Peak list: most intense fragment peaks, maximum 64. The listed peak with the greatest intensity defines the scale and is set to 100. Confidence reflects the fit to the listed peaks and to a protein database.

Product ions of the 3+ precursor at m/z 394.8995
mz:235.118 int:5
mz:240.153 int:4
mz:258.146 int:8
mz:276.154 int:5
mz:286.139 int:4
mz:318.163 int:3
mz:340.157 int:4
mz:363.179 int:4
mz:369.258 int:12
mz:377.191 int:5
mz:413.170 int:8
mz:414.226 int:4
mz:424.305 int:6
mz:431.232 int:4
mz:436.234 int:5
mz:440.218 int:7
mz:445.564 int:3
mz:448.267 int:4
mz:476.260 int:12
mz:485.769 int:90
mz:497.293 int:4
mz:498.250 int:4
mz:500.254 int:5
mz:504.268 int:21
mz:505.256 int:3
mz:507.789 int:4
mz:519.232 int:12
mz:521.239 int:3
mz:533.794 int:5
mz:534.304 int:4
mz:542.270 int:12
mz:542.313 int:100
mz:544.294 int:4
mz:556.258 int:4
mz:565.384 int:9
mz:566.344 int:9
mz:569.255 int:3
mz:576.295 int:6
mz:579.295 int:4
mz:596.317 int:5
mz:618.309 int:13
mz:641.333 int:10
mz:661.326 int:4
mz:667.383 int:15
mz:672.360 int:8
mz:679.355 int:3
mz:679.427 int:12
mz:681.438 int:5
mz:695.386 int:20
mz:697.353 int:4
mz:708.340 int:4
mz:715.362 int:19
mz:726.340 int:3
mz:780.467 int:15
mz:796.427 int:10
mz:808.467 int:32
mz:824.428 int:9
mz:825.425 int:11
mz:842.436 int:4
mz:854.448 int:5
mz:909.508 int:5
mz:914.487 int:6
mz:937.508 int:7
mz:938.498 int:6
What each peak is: 276.154 y2 +EK, 519.232 y5 +GGE, 618.309 y6 +V, 715.362 y7 +P, 436.234 y8²⁺ +R, 485.769 y9²⁺ +V, 542.313 y10²⁺ +L, 565.384 b5, 258.146 y2-H2O, 697.353 y7-H2O, 854.448 y8-NH3, 533.794 y10-NH3²⁺, 369.258 int LVR, 569.255 int PVGGEE
Best hit: VLVRPVGGEEK - confident, 99%
Mods: none; Formula: C52H91N15O16; Precursor error: -0.1 ppm; Cleavages seen: 7 of 10; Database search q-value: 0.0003; Neutral mass: 1181.677 Da; Residues whose order the peaks leave open: G7-E9, E10-K11

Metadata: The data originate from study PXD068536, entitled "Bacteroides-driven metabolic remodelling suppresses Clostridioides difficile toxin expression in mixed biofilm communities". Sample from Phocaeicola dorei CL02T00C15. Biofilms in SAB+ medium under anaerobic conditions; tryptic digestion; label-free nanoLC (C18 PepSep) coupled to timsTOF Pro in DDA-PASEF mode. Digestion was done with trypsin. The spectra were recorded on timsTOF Pro.